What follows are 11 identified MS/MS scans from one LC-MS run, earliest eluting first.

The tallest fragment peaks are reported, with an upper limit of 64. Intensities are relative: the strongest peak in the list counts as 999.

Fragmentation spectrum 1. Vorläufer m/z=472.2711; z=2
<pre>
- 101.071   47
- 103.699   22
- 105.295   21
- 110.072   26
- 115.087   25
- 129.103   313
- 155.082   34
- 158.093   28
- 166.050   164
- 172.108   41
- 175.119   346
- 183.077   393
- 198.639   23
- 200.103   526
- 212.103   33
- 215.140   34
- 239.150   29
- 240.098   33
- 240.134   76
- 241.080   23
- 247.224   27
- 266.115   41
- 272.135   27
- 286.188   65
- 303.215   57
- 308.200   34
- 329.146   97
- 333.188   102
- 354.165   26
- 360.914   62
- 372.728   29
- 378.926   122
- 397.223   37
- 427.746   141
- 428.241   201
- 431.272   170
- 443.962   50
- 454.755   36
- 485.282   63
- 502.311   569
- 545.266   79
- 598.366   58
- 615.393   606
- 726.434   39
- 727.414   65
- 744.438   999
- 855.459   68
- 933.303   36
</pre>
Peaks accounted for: y1 +R at 175.119, y2 +K at 303.215, y3 +Q at 431.272, y4 +A at 502.311, y5 +L at 615.393, y5^2 at 308.200, y6 +E at 744.438, y6^2 at 372.728, b2 +AQ at 200.103, b3 +E at 329.146, y1-NH3 at 158.093, y2-NH3 at 286.188, y4-NH3 at 485.282, y5-NH3 at 598.366, y6-H2O at 726.434, y6-NH3 at 727.414, y7-NH3 at 855.459, y7-H2O^2 at 427.746, y7-NH3^2 at 428.241, b2-NH3 at 183.077, a2 at 172.108, Imm-Q at 101.071
ID: AQELAQKR [confident]
Precursor mass error: +3.1 ppm; Explained intensity: 76%; Order not shown by the fragments: A1-Q2

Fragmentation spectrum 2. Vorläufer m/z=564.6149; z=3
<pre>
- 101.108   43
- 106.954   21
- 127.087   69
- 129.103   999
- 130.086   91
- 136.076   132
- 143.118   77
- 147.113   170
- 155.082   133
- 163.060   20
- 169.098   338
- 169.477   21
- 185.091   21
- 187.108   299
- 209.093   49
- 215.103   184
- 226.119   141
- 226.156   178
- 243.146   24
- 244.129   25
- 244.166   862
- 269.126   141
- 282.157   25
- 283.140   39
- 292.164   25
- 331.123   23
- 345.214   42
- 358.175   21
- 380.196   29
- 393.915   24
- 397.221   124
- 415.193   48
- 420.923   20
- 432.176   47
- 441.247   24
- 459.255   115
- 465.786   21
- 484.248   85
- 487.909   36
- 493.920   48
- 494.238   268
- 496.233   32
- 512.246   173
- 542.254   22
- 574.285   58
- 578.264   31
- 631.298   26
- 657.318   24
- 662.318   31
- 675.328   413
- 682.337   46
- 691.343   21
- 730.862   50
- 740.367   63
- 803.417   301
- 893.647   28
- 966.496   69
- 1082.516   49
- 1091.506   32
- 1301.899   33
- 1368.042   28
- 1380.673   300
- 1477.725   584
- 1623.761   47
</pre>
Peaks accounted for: y1 +K at 147.113, y2 +P at 244.166, y3 +T at 345.214, y4 +N at 459.255, y5 +D at 574.285, y6 +T at 675.328, y7 +K at 803.417, y8 +Y at 966.496, y11^2 +NKD at 662.318, y12 +G at 1380.673, y13 +P at 1477.725, b2 +VD at 215.103, y1-H2O at 129.103, y1-NH3 at 130.086, y2-H2O at 226.156, y4-H2O at 441.247, y6-H2O at 657.318, y12-NH3^2 at 682.337, y13-NH3^2 at 730.862, a2 at 187.108, internal PG-CO at 127.087, internal PG at 155.082, internal NK at 243.146, internal KD at 244.129, internal PGN at 269.126, internal YK at 292.164, internal TDN at 331.123, internal NKD at 358.175, internal PGNK at 397.221, internal GNKD at 415.193, internal PGNKD at 512.246, Imm-K at 101.108, Imm-Y at 136.076
ID: VDPGNKDYKTDNTPK [confident]
Precursor mass error: +3.9 ppm; Explained intensity: 77%; Order not shown by the fragments: V1-D2, N5-D7

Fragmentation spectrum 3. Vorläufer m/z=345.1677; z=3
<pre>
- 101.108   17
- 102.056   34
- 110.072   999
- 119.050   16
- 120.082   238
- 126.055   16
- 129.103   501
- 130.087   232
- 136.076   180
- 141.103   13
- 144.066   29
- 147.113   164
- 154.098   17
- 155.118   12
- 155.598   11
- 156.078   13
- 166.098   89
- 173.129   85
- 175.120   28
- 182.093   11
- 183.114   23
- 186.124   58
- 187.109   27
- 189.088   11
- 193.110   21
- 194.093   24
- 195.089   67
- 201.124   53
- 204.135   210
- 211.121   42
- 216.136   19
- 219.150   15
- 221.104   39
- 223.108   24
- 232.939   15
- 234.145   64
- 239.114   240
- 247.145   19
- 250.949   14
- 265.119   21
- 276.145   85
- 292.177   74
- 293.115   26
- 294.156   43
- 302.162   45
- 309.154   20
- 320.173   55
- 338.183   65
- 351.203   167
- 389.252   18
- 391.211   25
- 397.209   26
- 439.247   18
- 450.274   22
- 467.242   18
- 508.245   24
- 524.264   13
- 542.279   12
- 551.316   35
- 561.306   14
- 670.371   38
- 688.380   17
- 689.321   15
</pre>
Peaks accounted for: y1 +K at 147.113, y2 +S at 234.145, y3 +Y at 397.209, y5 +YE at 689.321, b4 at 508.245, y1-H2O at 129.103, y1-NH3 at 130.087, y2-H2O at 216.136, a2 at 189.088, Imm-K at 101.108, Imm-E at 102.056, Imm-Y at 136.076
ID: DTKYEYSK [confident]
Precursor mass error: +4.7 ppm; Explained intensity: 28%; Order not shown by the fragments: D1-K3

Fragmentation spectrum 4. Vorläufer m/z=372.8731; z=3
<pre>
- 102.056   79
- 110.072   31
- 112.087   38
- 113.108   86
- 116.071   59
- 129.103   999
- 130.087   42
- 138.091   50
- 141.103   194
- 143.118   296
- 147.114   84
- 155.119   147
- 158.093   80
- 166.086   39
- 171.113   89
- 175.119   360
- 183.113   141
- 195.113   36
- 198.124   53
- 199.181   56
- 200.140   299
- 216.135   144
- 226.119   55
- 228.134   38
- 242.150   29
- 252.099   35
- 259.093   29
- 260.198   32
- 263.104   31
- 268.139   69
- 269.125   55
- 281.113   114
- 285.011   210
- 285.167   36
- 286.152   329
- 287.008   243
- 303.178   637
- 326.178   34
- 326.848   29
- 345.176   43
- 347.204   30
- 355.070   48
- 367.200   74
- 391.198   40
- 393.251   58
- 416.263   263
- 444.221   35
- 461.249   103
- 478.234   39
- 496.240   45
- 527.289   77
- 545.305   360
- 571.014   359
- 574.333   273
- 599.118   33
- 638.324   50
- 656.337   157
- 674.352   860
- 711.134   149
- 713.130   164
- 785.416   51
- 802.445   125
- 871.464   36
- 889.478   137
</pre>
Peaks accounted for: y1 +R at 175.119, y2 +Q at 303.178, y3 +I at 416.263, y4 +E at 545.305, y5 +E at 674.352, y6 +K at 802.445, y7 +S at 889.478, b2 +NL at 228.134, y1-NH3 at 158.093, y2-H2O at 285.167, y2-NH3 at 286.152, y4-H2O at 527.289, y5-H2O at 656.337, y6-NH3 at 785.416, y7-H2O at 871.464, a2 at 200.140, p-NH3^3 at 367.200, internal SK-H2O at 198.124, internal SK at 216.135, internal IQ at 242.150, internal EE at 259.093, internal SKE at 345.176, Imm-E at 102.056, Imm-R-NH3 at 112.087
ID: NLSKEEIQR [confident]
Precursor mass error: +3.6 ppm; Explained intensity: 48%; Order not shown by the fragments: N1-L2

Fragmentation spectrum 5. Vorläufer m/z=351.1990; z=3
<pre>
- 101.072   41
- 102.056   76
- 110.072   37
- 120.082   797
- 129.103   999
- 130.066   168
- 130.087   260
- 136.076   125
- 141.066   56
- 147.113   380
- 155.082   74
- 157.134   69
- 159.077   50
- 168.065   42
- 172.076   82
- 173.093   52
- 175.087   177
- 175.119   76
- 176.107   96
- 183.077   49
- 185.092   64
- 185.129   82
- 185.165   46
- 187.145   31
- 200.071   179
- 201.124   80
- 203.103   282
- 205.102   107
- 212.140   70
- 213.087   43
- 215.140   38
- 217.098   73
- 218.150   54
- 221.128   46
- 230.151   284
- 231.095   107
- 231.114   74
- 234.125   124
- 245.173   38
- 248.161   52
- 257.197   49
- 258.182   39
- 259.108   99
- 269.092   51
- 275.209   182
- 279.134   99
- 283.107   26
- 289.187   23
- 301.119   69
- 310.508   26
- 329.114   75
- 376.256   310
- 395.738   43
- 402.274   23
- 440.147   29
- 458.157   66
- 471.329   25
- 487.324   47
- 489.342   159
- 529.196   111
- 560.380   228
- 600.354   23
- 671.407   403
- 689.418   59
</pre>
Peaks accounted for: y1 +K at 147.113, y2 +K at 275.209, y3 +T at 376.256, y4 +L at 489.342, y4^2 at 245.173, y5 +A at 560.380, y6 +E at 689.418, y7^2 +T at 395.738, y1-H2O at 129.103, y1-NH3 at 130.087, y2-H2O at 257.197, y2-NH3 at 258.182, y4-H2O at 471.329, y6-H2O at 671.407, a2 at 234.125, Imm-E at 102.056, Imm-F at 120.082
ID: NFTEALTKK [confident]
Precursor mass error: +4.0 ppm; Explained intensity: 53%; Order not shown by the fragments: N1-F2

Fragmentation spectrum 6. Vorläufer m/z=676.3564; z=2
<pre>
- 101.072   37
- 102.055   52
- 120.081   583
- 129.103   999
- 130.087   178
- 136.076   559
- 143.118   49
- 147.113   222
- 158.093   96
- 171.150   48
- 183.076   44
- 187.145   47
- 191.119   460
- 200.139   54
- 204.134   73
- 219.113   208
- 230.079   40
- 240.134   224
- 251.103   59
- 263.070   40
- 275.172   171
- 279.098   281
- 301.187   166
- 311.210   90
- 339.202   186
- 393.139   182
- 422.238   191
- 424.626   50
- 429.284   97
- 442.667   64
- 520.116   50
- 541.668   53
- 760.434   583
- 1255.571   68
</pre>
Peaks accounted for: y1 +K at 147.113, y3 +GA at 275.172, y4 +F at 422.238, y8 at 760.434, b2 +YD at 279.098, b3 +N at 393.139, y1-H2O at 129.103, y1-NH3 at 130.087, y2-H2O at 200.139, a2 at 251.103, internal DN at 230.079, internal PAA at 240.134, internal PAAV at 339.202, Imm-F at 120.081, Imm-Y at 136.076
ID: YDNAKPAAVFGAK [confident]
Precursor mass error: +3.7 ppm; Explained intensity: 72%; Order not shown by the fragments: Y1-D2, A4-K5, P6-V9, G11-A12

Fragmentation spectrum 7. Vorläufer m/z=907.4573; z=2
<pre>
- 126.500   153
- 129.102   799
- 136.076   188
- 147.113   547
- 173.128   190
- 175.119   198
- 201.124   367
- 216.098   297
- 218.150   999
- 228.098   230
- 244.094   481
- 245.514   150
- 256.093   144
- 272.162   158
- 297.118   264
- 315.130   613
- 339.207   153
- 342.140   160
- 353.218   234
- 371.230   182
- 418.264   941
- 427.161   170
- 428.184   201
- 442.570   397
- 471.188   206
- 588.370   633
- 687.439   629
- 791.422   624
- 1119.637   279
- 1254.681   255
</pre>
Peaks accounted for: y1 +K at 147.113, y2 +A at 218.150, y4 +TV at 418.264, y6 +GI at 588.370, y7 +V at 687.439, y12 at 1254.681, y1-H2O at 129.102, y2-NH3 at 201.124, y11-CH4SO at 1119.637, b3-H2O at 228.098, b4-H2O at 342.140, b5-H2O at 471.188, internal TN at 216.098, internal NE at 244.094, internal GIT at 272.162, internal NEA-H2O at 297.118, internal NEA at 315.130, internal VGIT at 371.230, Imm-Y at 136.076
ID: SGTNEAASM[Oxidation]YVVGITVAK [probable]
Precursor mass error: +4.0 ppm; Explained intensity: 76%; Order not shown by the fragments: S1-A6, A7-V11, G13-I14, T15-V16

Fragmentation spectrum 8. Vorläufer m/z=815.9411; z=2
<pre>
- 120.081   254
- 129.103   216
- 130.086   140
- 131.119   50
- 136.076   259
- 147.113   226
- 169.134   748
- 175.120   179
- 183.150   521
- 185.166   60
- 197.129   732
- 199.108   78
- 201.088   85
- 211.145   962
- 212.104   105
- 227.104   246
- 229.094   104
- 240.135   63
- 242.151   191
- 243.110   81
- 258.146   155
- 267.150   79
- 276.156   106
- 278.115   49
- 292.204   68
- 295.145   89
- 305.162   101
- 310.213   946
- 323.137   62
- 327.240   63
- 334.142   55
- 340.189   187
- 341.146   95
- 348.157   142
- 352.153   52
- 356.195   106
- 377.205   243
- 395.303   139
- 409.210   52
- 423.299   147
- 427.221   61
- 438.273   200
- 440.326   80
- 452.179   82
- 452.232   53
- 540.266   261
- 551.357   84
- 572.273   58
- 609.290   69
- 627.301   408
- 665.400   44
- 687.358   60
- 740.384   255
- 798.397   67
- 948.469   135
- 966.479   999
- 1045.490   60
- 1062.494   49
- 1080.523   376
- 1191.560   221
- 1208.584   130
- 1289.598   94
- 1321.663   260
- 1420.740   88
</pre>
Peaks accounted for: y1 +K at 147.113, y2 +E at 276.156, y3 +T at 377.205, y4 +Y at 540.266, y5 +S at 627.301, y6 +L at 740.384, y8 +PE at 966.479, y9 +N at 1080.523, y10 +Q at 1208.584, y11 +L at 1321.663, y12 +V at 1420.740, b2 +LP at 211.145, b3 +V at 310.213, b4 +L at 423.299, b5 +Q at 551.357, b6 +N at 665.400, y1-H2O at 129.103, y1-NH3 at 130.086, y2-H2O at 258.146, y5-H2O at 609.290, y8-H2O at 948.469, y10-NH3 at 1191.560, b3-H2O at 292.204, a2 at 183.150, a4 at 395.303, internal PV-CO at 169.134, internal PV at 197.129, internal PE-CO at 199.108, internal NP at 212.104, internal PE at 227.104, internal LQ at 242.151, internal QN at 243.110, internal NPE-H2O at 323.137, internal SYT-H2O at 334.142, internal PEL at 340.189, internal NPE at 341.146, internal SYT at 352.153, internal LQN at 356.195, internal PELS at 427.221, internal PVLQ at 438.273, Imm-Y at 136.076
ID: LPVLQNPELSYTEK [confident]
Precursor mass error: +3.8 ppm; Explained intensity: 84%; Order not shown by the fragments: L1-P2, P7-E8

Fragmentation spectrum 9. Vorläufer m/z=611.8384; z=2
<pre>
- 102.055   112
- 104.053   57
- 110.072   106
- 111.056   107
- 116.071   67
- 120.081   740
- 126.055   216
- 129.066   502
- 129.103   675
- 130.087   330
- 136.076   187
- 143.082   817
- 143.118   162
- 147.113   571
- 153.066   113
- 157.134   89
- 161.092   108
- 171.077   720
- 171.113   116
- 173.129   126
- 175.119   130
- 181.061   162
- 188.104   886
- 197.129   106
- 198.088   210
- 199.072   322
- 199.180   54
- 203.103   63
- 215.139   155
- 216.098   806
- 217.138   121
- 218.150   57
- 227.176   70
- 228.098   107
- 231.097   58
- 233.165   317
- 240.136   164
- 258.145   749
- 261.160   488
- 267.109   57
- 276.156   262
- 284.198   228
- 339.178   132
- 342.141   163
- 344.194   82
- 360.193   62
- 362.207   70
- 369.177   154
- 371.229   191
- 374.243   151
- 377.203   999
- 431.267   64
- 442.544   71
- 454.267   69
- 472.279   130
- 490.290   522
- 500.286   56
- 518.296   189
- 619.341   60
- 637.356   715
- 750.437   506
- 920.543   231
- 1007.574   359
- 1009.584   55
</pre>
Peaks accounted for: y1 +K at 147.113, y2 +E at 276.156, y3 +T at 377.203, y4 +L at 490.290, y5 +F at 637.356, y6 +L at 750.437, y8 +GI at 920.543, y9 +S at 1007.574, b2 +NT at 216.098, y1-H2O at 129.103, y1-NH3 at 130.087, y2-H2O at 258.145, y4-H2O at 472.279, y5-H2O at 619.341, b2-H2O at 198.088, b2-NH3 at 199.072, b4-H2O at 342.141, a2 at 188.104, internal GI-CO at 143.118, internal GI at 171.113, internal LT-H2O at 197.129, internal IL-CO at 199.180, internal TE-CO at 203.103, internal LT at 215.139, internal IL at 227.176, internal TE at 231.097, internal LF-CO at 233.165, internal LF at 261.160, internal GIL at 284.198, internal FLT at 362.207, internal SGIL at 371.229, internal ILF at 374.243, internal GILF at 431.267, Imm-E at 102.055, Imm-F at 120.081
ID: NTSGILFLTEK [confident]
Precursor mass error: +1.4 ppm; Explained intensity: 70%; Order not shown by the fragments: N1-T2, G4-I5

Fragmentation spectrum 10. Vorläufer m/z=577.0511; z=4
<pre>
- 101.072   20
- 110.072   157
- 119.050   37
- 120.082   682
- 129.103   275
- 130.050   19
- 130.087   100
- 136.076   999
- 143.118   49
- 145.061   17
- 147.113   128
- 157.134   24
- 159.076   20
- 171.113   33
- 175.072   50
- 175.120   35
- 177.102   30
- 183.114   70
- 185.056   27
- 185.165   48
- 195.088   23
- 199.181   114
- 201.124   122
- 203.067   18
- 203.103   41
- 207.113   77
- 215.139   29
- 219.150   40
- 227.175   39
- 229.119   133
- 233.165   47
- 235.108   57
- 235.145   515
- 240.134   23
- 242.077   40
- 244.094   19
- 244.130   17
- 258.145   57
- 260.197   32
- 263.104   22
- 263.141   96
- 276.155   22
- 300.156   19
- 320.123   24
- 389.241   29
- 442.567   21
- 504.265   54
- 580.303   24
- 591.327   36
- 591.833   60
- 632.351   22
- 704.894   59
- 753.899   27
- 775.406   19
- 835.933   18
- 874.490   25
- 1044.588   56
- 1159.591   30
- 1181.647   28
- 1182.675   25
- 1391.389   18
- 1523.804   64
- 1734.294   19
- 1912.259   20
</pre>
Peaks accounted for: y1 +K at 147.113, y2 +E at 276.155, y3 +I at 389.241, y4 +D at 504.265, y5 +K at 632.351, y7 +EI at 874.490, y9 +GI at 1044.588, y10 +H at 1181.647, y10^2 at 591.327, y13^2 +AGV at 704.894, y14 +D at 1523.804, y15^2 +F at 835.933, b2 +YV at 263.141, y1-H2O at 129.103, y1-NH3 at 130.087, y2-H2O at 258.145, y14-NH3^2 at 753.899, a2 at 235.145, internal GI-CO at 143.118, internal SG at 145.061, internal GI at 171.113, internal DS-CO at 175.072, internal DS-H2O at 185.056, internal HG at 195.088, internal LD-CO at 201.124, internal DS at 203.067, internal LD at 229.119, internal FD-CO at 235.108, internal DAG at 244.094, internal KD at 244.130, internal FD at 263.104, internal GIE at 300.156, internal GFD at 320.123, Imm-H at 110.072, Imm-F at 120.082, Imm-Y at 136.076
ID: YVLDSGFDAGVHGIEIKDIEK [confident]
Precursor mass error: +5.0 ppm; Explained intensity: 80%; Order not shown by the fragments: Y1-V2, L3-G6, A9-V11, G13-I14, E15-I16

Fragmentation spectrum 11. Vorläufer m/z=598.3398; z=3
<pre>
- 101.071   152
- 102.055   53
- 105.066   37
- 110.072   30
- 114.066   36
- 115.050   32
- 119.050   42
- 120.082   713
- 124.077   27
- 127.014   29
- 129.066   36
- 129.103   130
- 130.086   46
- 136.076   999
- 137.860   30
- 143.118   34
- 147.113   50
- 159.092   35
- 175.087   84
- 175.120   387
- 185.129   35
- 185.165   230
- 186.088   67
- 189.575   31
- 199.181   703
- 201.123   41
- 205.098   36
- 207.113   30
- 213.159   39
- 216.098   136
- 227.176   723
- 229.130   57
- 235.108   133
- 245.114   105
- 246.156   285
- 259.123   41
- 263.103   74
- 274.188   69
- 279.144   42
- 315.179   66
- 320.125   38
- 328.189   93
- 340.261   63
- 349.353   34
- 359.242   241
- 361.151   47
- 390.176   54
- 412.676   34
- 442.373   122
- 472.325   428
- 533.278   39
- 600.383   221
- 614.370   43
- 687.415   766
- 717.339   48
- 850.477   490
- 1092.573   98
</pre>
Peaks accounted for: y1 +R at 175.120, y2 +A at 246.156, y3 +I at 359.242, y4 +L at 472.325, y5 +Q at 600.383, y6 +S at 687.415, y7 +Y at 850.477, y10 +GGQ at 1092.573, b2 +IL at 227.176, b3 +I at 340.261, y2-NH3 at 229.130, a2 at 199.181, internal GG at 115.050, internal IA at 185.129, internal IV-CO at 185.165, internal GQ at 186.088, internal FG at 205.098, internal IV at 213.159, internal SQ at 216.098, internal DF-CO at 235.108, internal DF at 263.103, internal DFG at 320.125, internal IVD at 328.189, internal FGGQ at 390.176, Imm-Q at 101.071, Imm-F at 120.082, Imm-Y at 136.076
ID: ILIVDFGGQYSQLIAR [confident]
Precursor mass error: +5.2 ppm; Explained intensity: 83%; Order not shown by the fragments: V4-F6, G7-Q9

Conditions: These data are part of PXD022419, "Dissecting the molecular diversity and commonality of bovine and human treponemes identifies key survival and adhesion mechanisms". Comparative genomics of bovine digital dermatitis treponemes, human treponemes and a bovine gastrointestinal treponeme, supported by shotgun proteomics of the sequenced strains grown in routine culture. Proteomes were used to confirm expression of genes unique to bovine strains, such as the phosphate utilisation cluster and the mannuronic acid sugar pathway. Sample conditions: material: cell pellet. Protein cleavage by trypsin. For these measurements the instrument was Q Exactive.